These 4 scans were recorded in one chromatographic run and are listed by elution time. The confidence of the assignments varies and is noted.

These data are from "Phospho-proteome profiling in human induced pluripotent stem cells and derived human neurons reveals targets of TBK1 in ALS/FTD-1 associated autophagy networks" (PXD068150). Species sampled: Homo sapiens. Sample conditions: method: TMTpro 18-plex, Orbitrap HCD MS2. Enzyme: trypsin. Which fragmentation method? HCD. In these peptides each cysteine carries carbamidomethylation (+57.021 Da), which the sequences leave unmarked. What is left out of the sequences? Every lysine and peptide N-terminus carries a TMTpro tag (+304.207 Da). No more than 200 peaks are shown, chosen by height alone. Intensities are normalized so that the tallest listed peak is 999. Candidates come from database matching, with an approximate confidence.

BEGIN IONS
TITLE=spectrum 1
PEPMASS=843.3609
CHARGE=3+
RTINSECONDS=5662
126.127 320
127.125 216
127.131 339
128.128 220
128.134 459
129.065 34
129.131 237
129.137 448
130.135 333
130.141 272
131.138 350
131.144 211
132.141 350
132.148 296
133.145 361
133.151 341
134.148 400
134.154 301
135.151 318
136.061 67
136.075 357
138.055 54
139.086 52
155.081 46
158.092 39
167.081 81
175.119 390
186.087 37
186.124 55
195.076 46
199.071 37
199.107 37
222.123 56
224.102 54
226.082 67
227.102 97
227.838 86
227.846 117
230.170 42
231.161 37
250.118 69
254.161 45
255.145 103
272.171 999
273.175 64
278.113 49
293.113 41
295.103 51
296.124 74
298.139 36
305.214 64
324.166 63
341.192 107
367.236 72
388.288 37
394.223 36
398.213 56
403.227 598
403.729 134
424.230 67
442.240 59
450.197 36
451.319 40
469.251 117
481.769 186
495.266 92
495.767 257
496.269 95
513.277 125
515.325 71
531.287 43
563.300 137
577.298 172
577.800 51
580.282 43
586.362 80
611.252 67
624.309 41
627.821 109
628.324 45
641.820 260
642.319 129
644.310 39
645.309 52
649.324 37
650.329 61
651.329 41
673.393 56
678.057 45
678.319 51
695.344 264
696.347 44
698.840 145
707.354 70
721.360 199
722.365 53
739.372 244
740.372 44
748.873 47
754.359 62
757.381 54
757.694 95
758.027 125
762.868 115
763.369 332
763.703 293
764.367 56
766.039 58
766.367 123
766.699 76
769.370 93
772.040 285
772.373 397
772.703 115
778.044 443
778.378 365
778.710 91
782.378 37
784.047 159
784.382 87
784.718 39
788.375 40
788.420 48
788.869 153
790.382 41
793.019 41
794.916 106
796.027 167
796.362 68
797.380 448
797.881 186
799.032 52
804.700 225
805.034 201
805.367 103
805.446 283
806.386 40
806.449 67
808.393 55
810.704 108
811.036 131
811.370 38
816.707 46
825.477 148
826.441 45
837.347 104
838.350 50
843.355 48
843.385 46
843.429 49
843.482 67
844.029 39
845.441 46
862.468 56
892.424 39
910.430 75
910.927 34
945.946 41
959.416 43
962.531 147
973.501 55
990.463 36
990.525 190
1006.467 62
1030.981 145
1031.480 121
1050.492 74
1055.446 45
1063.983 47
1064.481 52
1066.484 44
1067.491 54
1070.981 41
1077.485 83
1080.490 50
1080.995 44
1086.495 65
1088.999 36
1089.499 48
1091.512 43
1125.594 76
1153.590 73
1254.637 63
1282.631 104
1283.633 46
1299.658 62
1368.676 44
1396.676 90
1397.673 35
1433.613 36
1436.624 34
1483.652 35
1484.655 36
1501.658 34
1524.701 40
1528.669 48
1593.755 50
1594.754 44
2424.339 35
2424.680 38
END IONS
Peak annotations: 175.119 y1 +R; 272.171 y2 +P; 611.252 y5 +ATS[+79.9663]; 837.347 y7 +PE; 231.161 b1^2+ +R; 805.446 b5; 403.227 b5^2+; 862.468 b6 +G; 990.525 b7 +Q; 495.767 b7^2+; 1153.590 b8 +Y; 577.298 b8^2+; 1282.631 b9 +E; 641.820 b9^2+; 1396.676 b10 +N; 698.840 b10^2+; 762.868 b11^2+ +Q; 959.416 b14^2+ +S[+79.9663]PE; 158.092 y1-NH3; 254.161 y2-H2O; 255.145 y2-NH3; 341.192 y3-H3PO4; 442.240 y4-H3PO4; 513.277 y5-H3PO4; 739.372 y7-H3PO4; 515.325 b2-NH3; 586.362 b3-NH3; 673.393 b4-NH3; 788.420 b5-NH3; 394.223 b5-H2O^2+; 845.441 b6-NH3; 973.501 b7-NH3; 754.359 b11-NH3^2+; 1593.755 b12-H3PO4; 797.380 b12-H3PO4^2+; 910.430 b14-H3PO4^2+; 945.946 b15-H3PO4^2+; 962.531 a7; 1125.594 a8; 1254.637 a9; 1368.676 a10; 810.704 parent-H3PO4^3+; 186.087 int(GQ); 199.107 int(PE-CO); 227.102 int(PE); 293.113 int(YE); 298.139 int(PEA); 136.075 Y immonium; 305.214 tag ion; 126.127 tag reporter; 127.125 tag reporter; 127.131 tag reporter; 128.128 tag reporter; 128.134 tag reporter; 129.131 tag reporter; 129.137 tag reporter; 130.135 tag reporter; 130.141 tag reporter; 131.138 tag reporter; 131.144 tag reporter; 132.141 tag reporter; 132.148 tag reporter; 133.145 tag reporter; 133.151 tag reporter; 134.148 tag reporter; 134.154 tag reporter; 135.151 tag reporter; 273.175 y2 isotope; 403.729 b5^2+ isotope; 496.269 b7^2+ isotope; 577.800 b8^2+ isotope; 642.319 b9^2+ isotope; 740.372 y7-H3PO4 isotope; 797.881 b12-H3PO4^2+ isotope; 806.449 b5 isotope; 811.036 parent-H3PO4^3+ isotope; 811.370 parent-H3PO4^3+ 2nd isotope; 838.350 y7 isotope; 910.927 b14-H3PO4^2+ isotope; 1283.633 b9 isotope; 1397.673 b10 isotope; 1594.754 b12-H3PO4 isotope
Best hit: RAASDGQYENQS[+79.9663]PEATS[+79.9663]PR - 0.98
Neutral mass: 2527.061 Da

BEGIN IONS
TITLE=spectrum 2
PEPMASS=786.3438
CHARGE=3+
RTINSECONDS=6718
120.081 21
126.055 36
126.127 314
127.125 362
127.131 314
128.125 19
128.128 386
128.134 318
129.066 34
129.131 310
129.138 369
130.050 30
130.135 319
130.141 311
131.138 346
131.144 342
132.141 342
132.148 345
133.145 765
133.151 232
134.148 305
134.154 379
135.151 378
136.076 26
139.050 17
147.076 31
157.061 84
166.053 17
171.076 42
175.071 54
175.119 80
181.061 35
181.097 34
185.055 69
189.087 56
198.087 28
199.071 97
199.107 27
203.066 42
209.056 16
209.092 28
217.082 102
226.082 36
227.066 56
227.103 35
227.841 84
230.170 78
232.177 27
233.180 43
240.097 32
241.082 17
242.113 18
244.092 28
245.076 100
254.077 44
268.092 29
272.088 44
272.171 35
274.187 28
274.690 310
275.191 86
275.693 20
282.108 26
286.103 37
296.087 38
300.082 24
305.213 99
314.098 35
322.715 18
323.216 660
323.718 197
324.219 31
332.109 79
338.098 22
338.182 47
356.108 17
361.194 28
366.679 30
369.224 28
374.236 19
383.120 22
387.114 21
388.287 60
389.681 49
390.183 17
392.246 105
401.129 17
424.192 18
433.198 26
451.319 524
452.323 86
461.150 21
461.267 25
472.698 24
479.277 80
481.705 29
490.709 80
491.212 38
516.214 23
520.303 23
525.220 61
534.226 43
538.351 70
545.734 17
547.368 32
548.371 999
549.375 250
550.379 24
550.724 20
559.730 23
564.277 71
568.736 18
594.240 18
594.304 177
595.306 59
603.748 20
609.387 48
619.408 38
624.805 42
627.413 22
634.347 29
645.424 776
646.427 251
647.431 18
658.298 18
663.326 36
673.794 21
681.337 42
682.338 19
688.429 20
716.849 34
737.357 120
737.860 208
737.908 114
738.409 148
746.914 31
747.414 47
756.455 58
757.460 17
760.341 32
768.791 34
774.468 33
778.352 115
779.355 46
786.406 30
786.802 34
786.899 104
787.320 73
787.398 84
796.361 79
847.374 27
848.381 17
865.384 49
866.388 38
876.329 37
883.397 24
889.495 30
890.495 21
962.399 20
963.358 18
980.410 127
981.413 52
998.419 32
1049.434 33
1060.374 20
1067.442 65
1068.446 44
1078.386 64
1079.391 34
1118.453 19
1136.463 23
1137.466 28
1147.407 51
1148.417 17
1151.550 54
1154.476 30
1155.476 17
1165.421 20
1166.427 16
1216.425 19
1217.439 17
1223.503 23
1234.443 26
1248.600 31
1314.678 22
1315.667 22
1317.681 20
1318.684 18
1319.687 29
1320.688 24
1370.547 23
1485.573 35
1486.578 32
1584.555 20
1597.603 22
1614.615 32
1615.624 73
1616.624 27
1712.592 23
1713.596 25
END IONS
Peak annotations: 451.319 y1 +K; 548.371 y2 +P; 274.690 y2^2+; 645.424 y3 +P; 323.216 y3^2+; 774.468 y4 +E; 889.495 y5 +D; 392.246 b1 +S; 479.277 b2 +S; 594.304 b3 +D; 681.337 b4 +S; 796.361 b5 +D; 963.358 b6 +S[+79.9663]; 1078.386 b7 +D; 1165.421 b8 +S; 1712.592 b13; 627.413 y3-H2O; 756.455 y4-H2O; 461.267 b2-H2O; 663.326 b4-H2O; 778.352 b5-H2O; 865.384 b6-H3PO4; 980.410 b7-H3PO4; 1060.374 b7-H2O; 1067.442 b8-H3PO4; 1147.407 b8-H2O; 1154.476 b9-H3PO4; 1234.443 b9-H2O; 1370.547 b11-H3PO4; 1485.573 b12-H3PO4; 1614.615 b13-H3PO4; 147.076 int(SS-CO); 157.061 int(SS-H2O); 175.071 int(SS); 185.055 int(SD-H2O); 189.087 int(SE-CO); 199.071 int(SE-H2O); 199.107 int(EP-CO); 203.066 int(SD); 209.092 int(EP-H2O); 217.082 int(SE); 227.066 int(ED-H2O); 227.103 int(EP); 245.076 int(ED); 314.098 int(SED-H2O); 332.109 int(SED); 461.150 int(SEDE); 305.213 tag ion; 126.127 tag reporter; 127.125 tag reporter; 127.131 tag reporter; 128.125 tag reporter; 128.128 tag reporter; 128.134 tag reporter; 129.131 tag reporter; 129.138 tag reporter; 130.135 tag reporter; 130.141 tag reporter; 131.138 tag reporter; 131.144 tag reporter; 132.141 tag reporter; 132.148 tag reporter; 133.145 tag reporter; 133.151 tag reporter; 134.148 tag reporter; 134.154 tag reporter; 135.151 tag reporter; 275.191 y2^2+ isotope; 275.693 y2^2+ 2nd isotope; 323.718 y3^2+ isotope; 324.219 y3^2+ 2nd isotope; 452.323 y1 isotope; 549.375 y2 isotope; 550.379 y2 2nd isotope; 595.306 b3 isotope; 646.427 y3 isotope; 647.431 y3 2nd isotope; 682.338 b4 isotope; 757.460 y4-H2O isotope; 779.355 b5-H2O isotope; 866.388 b6-H3PO4 isotope; 890.495 y5 isotope; 981.413 b7-H3PO4 isotope; 1068.446 b8-H3PO4 isotope; 1079.391 b7 isotope; 1148.417 b8-H2O isotope; 1155.476 b9-H3PO4 isotope; 1166.427 b8 isotope; 1486.578 b12-H3PO4 isotope; 1713.596 b13 isotope
Best hit: SSDSDS[+79.9663]DSSSEDEPPK - 0.90; else SSDS[+79.9663]DSDSSSEDEPPK - 0.10
Neutral mass: 2356.010 Da

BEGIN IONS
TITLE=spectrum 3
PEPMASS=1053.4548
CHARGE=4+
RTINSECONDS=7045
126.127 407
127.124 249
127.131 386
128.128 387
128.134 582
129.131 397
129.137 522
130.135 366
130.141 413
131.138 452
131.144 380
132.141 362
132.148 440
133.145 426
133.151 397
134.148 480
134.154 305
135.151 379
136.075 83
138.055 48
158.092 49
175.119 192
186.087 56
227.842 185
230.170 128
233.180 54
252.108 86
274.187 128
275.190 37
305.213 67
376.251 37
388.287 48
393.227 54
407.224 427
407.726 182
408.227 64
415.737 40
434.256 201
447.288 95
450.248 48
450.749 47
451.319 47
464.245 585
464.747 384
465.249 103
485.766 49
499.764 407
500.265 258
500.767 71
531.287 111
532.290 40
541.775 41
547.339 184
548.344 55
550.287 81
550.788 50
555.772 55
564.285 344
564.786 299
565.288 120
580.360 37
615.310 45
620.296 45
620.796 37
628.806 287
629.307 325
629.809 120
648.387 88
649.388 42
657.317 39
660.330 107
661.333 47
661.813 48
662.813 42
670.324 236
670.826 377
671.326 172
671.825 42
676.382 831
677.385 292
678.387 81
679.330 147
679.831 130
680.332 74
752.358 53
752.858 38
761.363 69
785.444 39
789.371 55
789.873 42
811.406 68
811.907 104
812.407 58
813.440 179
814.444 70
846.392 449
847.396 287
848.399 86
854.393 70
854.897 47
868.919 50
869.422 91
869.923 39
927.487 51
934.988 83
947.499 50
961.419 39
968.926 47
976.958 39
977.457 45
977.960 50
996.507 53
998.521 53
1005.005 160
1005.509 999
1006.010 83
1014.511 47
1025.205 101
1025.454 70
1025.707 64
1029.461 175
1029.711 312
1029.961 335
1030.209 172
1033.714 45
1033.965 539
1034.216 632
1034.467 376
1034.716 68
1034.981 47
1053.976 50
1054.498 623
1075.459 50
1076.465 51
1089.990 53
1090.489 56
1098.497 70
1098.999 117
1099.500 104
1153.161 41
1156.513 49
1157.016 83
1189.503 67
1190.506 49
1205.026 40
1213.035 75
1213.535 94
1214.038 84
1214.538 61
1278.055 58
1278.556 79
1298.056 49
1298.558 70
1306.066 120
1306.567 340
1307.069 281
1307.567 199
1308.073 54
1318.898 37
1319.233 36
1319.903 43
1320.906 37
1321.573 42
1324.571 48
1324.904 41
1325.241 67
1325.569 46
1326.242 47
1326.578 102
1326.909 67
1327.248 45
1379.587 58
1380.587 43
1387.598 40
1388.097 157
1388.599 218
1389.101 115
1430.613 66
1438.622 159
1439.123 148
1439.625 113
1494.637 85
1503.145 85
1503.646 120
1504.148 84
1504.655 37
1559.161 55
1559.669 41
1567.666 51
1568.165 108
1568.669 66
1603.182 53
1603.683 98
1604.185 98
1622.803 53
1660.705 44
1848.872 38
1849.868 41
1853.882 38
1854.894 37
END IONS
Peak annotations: 175.119 y1 +R; 274.187 y2 +V; 531.287 y4 +QE; 660.330 y5 +E; 789.371 y6 +E; 846.392 y7 +G; 961.419 y8 +D; 1075.459 y9 +N; 1189.503 y10 +N; 811.406 y11^2+ +K; 868.919 y12^2+ +D; 976.958 y14^2+ +TD; 1098.497 y16^2+ +EN; 1213.035 y18^2+ +ND; 1306.066 y20^2+ +GE; 434.256 b1 +E; 547.339 b2 +L; 676.382 b3 +E; 813.440 b4 +H; 407.224 b4^2+; 927.487 b5 +N; 464.245 b5^2+; 998.521 b6 +A; 499.764 b6^2+; 564.285 b7^2+ +E; 628.806 b8^2+ +E; 679.330 b9^2+ +T; 158.092 y1-NH3; 1089.990 y16-NH3^2+; 555.772 b7-NH3^2+; 620.296 b8-NH3^2+; 670.324 b9-H2O^2+; 1503.145 b20-NH3^2+; 648.387 a3; 785.444 a4; 186.087 int(NA); 252.108 int(HN); 136.075 Y immonium; 305.213 tag ion; 126.127 tag reporter; 127.124 tag reporter; 127.131 tag reporter; 128.128 tag reporter; 128.134 tag reporter; 129.131 tag reporter; 129.137 tag reporter; 130.135 tag reporter; 130.141 tag reporter; 131.138 tag reporter; 131.144 tag reporter; 132.141 tag reporter; 132.148 tag reporter; 133.145 tag reporter; 133.151 tag reporter; 134.148 tag reporter; 134.154 tag reporter; 135.151 tag reporter; 275.190 y2 isotope; 407.726 b4^2+ isotope; 408.227 b4^2+ 2nd isotope; 464.747 b5^2+ isotope; 465.249 b5^2+ 2nd isotope; 500.265 b6^2+ isotope; 500.767 b6^2+ 2nd isotope; 532.290 y4 isotope; 548.344 b2 isotope; 564.786 b7^2+ isotope; 565.288 b7^2+ 2nd isotope; 620.796 b8-NH3^2+ isotope; 629.307 b8^2+ isotope; 629.809 b8^2+ 2nd isotope; 649.388 a3 isotope; 661.333 y5 isotope; 670.826 b9-H2O^2+ isotope; 671.326 b9-H2O^2+ 2nd isotope; 671.825 b9-H2O^2+ 3rd isotope; 677.385 b3 isotope; 678.387 b3 2nd isotope; 679.831 b9^2+ isotope; 680.332 b9^2+ 2nd isotope; 811.907 y11^2+ isotope; 812.407 y11^2+ 2nd isotope; 814.444 b4 isotope; 847.396 y7 isotope; 848.399 y7 2nd isotope; 869.422 y12^2+ isotope; 869.923 y12^2+ 2nd isotope; 977.457 y14^2+ isotope; 977.960 y14^2+ 2nd isotope; 1076.465 y9 isotope; 1090.489 y16-NH3^2+ isotope; 1098.999 y16^2+ isotope; 1099.500 y16^2+ 2nd isotope; 1190.506 y10 isotope; 1213.535 y18^2+ isotope; 1214.038 y18^2+ 2nd isotope; 1214.538 y18^2+ 3rd isotope; 1306.567 y20^2+ isotope; 1307.069 y20^2+ 2nd isotope; 1307.567 y20^2+ 3rd isotope; 1503.646 b20-NH3^2+ isotope; 1504.148 b20-NH3^2+ 2nd isotope; 1504.655 b20-NH3^2+ 3rd isotope
Best hit: ELEHNAEETY[+79.9663]GENDENTDDKNNDGEEQEVR - 0.80; else ELEHNAEET[+79.9663]YGENDENTDDKNNDGEEQEVR - 0.15
Neutral mass: 4209.790 Da

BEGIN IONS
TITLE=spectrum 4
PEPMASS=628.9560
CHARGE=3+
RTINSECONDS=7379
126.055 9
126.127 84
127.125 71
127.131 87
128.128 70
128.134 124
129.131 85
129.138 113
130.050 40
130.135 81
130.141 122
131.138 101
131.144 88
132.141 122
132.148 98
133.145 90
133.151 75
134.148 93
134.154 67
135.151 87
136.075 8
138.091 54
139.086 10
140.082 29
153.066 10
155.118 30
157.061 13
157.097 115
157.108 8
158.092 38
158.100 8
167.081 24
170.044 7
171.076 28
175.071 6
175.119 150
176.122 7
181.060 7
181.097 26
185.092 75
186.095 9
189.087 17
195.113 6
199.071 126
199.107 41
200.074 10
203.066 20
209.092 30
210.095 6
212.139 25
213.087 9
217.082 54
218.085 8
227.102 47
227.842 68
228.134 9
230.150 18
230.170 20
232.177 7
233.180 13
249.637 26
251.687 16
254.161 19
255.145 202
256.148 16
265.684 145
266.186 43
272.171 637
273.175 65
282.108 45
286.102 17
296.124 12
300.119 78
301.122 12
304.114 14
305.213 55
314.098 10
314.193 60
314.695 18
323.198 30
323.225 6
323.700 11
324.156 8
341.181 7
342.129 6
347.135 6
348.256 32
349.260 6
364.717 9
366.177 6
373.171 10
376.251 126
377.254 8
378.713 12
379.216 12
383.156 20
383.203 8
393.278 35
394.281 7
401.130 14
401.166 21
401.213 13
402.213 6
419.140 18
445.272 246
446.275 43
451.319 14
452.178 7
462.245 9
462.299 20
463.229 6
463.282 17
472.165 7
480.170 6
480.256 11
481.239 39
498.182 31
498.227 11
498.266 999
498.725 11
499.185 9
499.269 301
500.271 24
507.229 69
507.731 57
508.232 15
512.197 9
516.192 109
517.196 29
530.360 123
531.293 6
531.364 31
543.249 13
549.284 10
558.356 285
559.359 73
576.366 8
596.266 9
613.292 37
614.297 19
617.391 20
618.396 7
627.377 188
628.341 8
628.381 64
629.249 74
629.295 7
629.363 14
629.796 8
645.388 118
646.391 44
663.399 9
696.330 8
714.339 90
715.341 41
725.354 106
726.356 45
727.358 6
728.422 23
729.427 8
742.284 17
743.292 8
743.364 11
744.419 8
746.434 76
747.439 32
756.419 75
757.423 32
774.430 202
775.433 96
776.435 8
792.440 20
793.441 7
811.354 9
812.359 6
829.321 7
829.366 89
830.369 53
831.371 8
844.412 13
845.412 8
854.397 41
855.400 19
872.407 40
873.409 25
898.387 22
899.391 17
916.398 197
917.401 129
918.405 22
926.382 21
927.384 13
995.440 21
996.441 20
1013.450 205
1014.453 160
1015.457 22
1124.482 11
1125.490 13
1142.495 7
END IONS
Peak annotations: 175.119 y1 +R; 272.171 y2 +P; 401.213 y3 +E; 498.266 y4 +P; 249.637 y4^2+; 613.292 y5 +D; 714.339 y6 +T; 829.366 y7 +D; 916.398 y8 +S; 1013.450 y9 +P; 507.229 y9^2+; 1142.495 y10 +E; 376.251 b1 +A; 543.249 b2 +S[+79.9663]; 743.364 b4 +IS; 872.407 b5 +E; 157.108 y1-H2O; 158.092 y1-NH3; 254.161 y2-H2O; 255.145 y2-NH3; 383.203 y3-H2O; 480.256 y4-H2O; 481.239 y4-NH3; 596.266 y5-NH3; 696.330 y6-H2O; 811.354 y7-H2O; 898.387 y8-H2O; 995.440 y9-H2O; 498.227 y9-H2O^2+; 1124.482 y10-H2O; 445.272 b2-H3PO4; 558.356 b3-H3PO4; 645.388 b4-H3PO4; 725.354 b4-H2O; 774.430 b5-H3PO4; 854.397 b5-H2O; 348.256 a1; 844.412 a5; 157.097 int(PS-CO); 167.081 int(PS-H2O); 175.071 int(SD-CO); 185.092 int(PS); 189.087 int(SE-CO); 199.071 int(SE-H2O); 199.107 int(EP-CO); 203.066 int(SD); 209.092 int(EP-H2O); 213.087 int(DP); 217.082 int(SE); 227.102 int(EP); 282.108 int(PSD-H2O); 286.102 int(SDT-H2O); 300.119 int(PSD); 304.114 int(SDT); 324.156 int(PEP); 342.129 int(DPE); 401.166 int(SEPS); 419.140 int(SDTD); 516.192 int(PSDTD); 305.213 tag ion; 126.127 tag reporter; 127.125 tag reporter; 127.131 tag reporter; 128.128 tag reporter; 128.134 tag reporter; 129.131 tag reporter; 129.138 tag reporter; 130.135 tag reporter; 130.141 tag reporter; 131.138 tag reporter; 131.144 tag reporter; 132.141 tag reporter; 132.148 tag reporter; 133.145 tag reporter; 133.151 tag reporter; 134.148 tag reporter; 134.154 tag reporter; 135.151 tag reporter; 158.100 int(PS-CO) isotope; 176.122 y1 isotope; 186.095 int(PS) isotope; 200.074 int(SE-H2O) isotope; 210.095 int(EP-H2O) isotope; 218.085 int(SE) isotope; 256.148 y2-NH3 isotope; 273.175 y2 isotope; 301.122 int(PSD) isotope; 349.260 a1 isotope; 377.254 b1 isotope; 402.213 y3 isotope; 446.275 b2-H3PO4 isotope; 498.725 y9-H2O^2+ isotope; 499.269 y4 isotope; 500.271 y4 2nd isotope; 507.731 y9^2+ isotope; 508.232 y9^2+ 2nd isotope; 517.196 int(PSDTD) isotope; 559.359 b3-H3PO4 isotope; 614.297 y5 isotope; 646.391 b4-H3PO4 isotope; 715.341 y6 isotope; 726.356 b4-H2O isotope; 727.358 b4-H2O 2nd isotope; 775.433 b5-H3PO4 isotope; 776.435 b5-H3PO4 2nd isotope; 812.359 y7-H2O isotope; 830.369 y7 isotope; 831.371 y7 2nd isotope; 845.412 a5 isotope; 855.400 b5-H2O isotope; 873.409 b5 isotope; 899.391 y8-H2O isotope; 917.401 y8 isotope; 918.405 y8 2nd isotope; 996.441 y9-H2O isotope; 1014.453 y9 isotope; 1015.457 y9 2nd isotope; 1125.490 y10-H2O isotope
Best hit: AS[+79.9663]ISEPSDTDPEPR - 0.99
Neutral mass: 1883.846 Da